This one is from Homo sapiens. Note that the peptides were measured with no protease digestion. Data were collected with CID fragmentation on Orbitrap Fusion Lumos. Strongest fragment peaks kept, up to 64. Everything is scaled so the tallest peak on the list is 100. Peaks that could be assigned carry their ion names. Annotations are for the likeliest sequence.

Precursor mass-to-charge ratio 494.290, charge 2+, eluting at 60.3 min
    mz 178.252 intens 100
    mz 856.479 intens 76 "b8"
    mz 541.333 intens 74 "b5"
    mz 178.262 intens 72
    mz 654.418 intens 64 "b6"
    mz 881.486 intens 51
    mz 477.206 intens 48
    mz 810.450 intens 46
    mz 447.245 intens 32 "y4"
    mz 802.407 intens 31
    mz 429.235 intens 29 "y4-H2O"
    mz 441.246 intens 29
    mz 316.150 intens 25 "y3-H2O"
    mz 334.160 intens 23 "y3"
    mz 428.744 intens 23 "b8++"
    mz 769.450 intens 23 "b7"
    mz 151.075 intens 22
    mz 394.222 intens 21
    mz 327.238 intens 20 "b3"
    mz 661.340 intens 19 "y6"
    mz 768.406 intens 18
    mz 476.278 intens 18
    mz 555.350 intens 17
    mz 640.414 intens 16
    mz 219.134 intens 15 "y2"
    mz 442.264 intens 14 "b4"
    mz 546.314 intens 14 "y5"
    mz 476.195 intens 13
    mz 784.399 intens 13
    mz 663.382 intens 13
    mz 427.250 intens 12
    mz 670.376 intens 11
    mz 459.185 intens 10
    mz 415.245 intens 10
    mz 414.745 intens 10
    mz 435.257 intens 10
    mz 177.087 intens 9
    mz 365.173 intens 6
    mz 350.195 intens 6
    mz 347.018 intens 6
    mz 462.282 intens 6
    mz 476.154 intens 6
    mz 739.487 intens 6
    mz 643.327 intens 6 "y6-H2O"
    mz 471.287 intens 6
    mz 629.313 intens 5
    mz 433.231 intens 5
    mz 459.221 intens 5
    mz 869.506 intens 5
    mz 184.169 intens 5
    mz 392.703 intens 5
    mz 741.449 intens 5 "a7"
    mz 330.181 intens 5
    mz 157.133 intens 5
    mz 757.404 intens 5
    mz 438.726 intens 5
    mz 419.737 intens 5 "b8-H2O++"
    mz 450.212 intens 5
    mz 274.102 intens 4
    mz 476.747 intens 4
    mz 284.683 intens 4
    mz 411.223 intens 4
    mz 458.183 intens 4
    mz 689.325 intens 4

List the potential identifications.
KVVDVLDSI
How sure: confident, 99%

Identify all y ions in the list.
y2, y3, y4, y5 and y6.